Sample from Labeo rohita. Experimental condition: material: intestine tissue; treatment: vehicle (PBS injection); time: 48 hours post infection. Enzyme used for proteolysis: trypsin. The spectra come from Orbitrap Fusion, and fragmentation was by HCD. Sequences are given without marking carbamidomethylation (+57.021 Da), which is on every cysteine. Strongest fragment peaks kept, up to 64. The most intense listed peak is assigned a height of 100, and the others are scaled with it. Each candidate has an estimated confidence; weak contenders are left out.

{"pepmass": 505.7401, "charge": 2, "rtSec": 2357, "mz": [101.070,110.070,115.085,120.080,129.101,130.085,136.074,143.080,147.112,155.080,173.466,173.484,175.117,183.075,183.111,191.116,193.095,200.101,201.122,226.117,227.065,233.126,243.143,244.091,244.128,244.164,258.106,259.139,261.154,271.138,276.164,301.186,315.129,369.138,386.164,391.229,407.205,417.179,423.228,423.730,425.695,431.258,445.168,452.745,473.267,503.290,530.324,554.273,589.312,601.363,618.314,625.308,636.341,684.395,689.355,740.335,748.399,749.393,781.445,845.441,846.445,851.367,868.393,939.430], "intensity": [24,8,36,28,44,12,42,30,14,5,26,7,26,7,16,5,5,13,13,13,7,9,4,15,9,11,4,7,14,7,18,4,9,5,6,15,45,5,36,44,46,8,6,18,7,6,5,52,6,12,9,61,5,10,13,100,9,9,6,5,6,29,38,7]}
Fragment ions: 101.070 [Imm-Q], 115.085 [a2], 120.080 [Imm-F], 143.080 [b2], 175.117 [y1], 200.101 [internal AQ], 243.143 [a3], 244.091 [internal QD], 259.139 [y2-NH3], 271.138 [b3], 276.164 [y2], 315.129 [internal AQD], 369.138 [b4-NH3], 386.164 [b4], 407.205 [y3], 425.695 [y7-H2O^2+], 554.273 [y4], 625.308 [y5], 740.335 [y6], 851.367 [y7-NH3], 868.393 [y7], 939.430 [y8]
Leading candidate: AAQDAFMTR [near certain]
Formula: C42H67N13O14S
Monoisotopic mass: 1009.4651 Da
Share of listed intensity explained: 54%
From protein: Fructose-bisphosphate aldolase B (H4Q32_021293, A0ABQ8M3J7)
Organism: Labeo rohita
Residues whose order the peaks leave open: none
Probable second peptide in the scan: YPM(+15.99)AVGLNK (2+, m/z 504.76): 147.112 [y1], 261.154 [y2], 431.258 [y4], 530.324 [y5], 601.363 [y6], 748.399 [y7]